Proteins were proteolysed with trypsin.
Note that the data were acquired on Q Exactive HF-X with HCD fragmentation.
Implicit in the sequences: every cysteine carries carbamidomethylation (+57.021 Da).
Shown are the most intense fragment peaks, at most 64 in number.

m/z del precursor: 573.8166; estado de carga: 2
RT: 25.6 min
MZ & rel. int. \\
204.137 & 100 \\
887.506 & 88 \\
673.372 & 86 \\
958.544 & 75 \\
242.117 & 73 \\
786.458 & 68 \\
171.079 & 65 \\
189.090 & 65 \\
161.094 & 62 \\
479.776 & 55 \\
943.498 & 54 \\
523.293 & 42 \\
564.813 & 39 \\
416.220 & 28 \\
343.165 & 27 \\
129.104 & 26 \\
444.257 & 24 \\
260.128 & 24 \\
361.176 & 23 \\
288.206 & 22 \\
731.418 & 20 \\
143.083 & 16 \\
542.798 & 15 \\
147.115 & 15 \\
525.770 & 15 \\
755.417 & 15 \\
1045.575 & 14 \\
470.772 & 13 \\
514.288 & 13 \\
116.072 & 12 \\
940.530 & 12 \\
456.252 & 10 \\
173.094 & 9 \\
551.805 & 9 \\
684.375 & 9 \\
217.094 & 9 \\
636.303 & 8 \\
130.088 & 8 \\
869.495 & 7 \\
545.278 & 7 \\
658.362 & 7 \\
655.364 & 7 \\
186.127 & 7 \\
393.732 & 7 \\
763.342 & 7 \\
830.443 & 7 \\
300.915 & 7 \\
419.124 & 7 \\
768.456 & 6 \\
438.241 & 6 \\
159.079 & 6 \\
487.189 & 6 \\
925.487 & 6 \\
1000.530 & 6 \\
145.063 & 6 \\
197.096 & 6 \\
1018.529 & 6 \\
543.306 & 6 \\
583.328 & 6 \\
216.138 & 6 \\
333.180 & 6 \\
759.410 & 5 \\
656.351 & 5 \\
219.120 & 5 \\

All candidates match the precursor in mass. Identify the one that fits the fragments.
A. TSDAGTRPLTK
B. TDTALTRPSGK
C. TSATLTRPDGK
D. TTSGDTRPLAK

The answer is TSATLTRPDGK, option C. How many b and y ions does each candidate match? 6 for A, 6 for B, 17 for C and 3 for D.

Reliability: 99%
Assigned peaks: 129.104 y1-H2O+, 130.088 y1-NH3+, 147.115 y1+, 159.079 int(SA), 161.094 a2+, 171.079 b2-H2O+, 173.094 int(AT), 186.127 y2-H2O+, 189.090 b2+, 204.137 y2+, 242.117 b3-H2O+, 260.128 b3+, 333.180 a4+, 343.165 b4-H2O+, 361.176 b4+, 393.732 y7++, 416.220 y4+, 444.257 y8++, 456.252 b5-H2O+, 470.772 y9-H2O++, 479.776 y9++, 514.288 y10-H2O++, 523.293 y10++, 564.813 parent-H2O++, 655.364 y6-H2O+, 656.351 y6-NH3+, 673.372 y6+, 731.418 b7+, 786.458 y7+, 869.495 y8-H2O+, 887.506 y8+, 925.487 b9-H2O+, 940.530 y9-H2O+, 943.498 b9+, 958.544 y9+, 1045.575 y10+